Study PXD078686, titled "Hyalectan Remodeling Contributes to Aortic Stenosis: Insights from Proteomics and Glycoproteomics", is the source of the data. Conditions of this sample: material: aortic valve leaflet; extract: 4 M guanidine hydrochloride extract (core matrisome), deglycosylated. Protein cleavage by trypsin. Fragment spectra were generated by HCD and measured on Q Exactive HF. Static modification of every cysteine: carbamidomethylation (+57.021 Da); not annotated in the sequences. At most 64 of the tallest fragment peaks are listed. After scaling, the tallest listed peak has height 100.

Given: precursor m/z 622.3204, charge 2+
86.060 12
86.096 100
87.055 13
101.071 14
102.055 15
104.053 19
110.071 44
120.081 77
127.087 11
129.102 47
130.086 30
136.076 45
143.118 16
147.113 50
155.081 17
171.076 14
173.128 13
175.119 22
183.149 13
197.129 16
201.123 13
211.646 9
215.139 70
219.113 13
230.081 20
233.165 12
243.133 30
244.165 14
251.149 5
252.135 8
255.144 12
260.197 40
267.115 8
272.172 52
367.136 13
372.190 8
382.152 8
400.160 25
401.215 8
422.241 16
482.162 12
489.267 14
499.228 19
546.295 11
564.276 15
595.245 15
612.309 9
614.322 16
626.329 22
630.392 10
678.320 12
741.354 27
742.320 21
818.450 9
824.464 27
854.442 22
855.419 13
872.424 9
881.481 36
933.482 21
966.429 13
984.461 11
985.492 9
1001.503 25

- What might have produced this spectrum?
  ELFLDHNDLK (firm, 99%)

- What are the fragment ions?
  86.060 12 ?
86.096 100 Imm-L/I
87.055 13 Imm-N
101.071 14 ?
102.055 15 a1
104.053 19 ?
110.071 44 Imm-H
120.081 77 Imm-F
127.087 11 ?
129.102 47 y1-H2O
130.086 30 y1-NH3
136.076 45 ?
143.118 16 ?
147.113 50 y1
155.081 17 ?
171.076 14 ?
173.128 13 ?
175.119 22 ?
183.149 13 ?
197.129 16 ?
201.123 13 ?
211.646 9 ?
215.139 70 a2
219.113 13 ?
230.081 20 ?
233.165 12 ?
243.133 30 b2
244.165 14 ?
251.149 5 ?
252.135 8 ?
255.144 12 ?
260.197 40 y2
267.115 8 ?
272.172 52 ?
367.136 13 internal DHN
372.190 8 b3-H2O
382.152 8 ?
400.160 25 ?
401.215 8 ?
422.241 16 ?
482.162 12 internal DHND
489.267 14 y4
499.228 19 ?
546.295 11 ?
564.276 15 ?
595.245 15 ?
612.309 9 ?
614.322 16 ?
626.329 22 y5
630.392 10 ?
678.320 12 ?
741.354 27 y6
742.320 21 ?
818.450 9 ?
824.464 27 ?
854.442 22 y7
855.419 13 ?
872.424 9 ?
881.481 36 ?
933.482 21 ?
966.429 13 b8-H2O
984.461 11 b8
985.492 9 ?
1001.503 25 y8

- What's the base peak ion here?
  The signal at m/z 86.096 is annotated Imm-L/I: the immonium ion of leucine or isoleucine.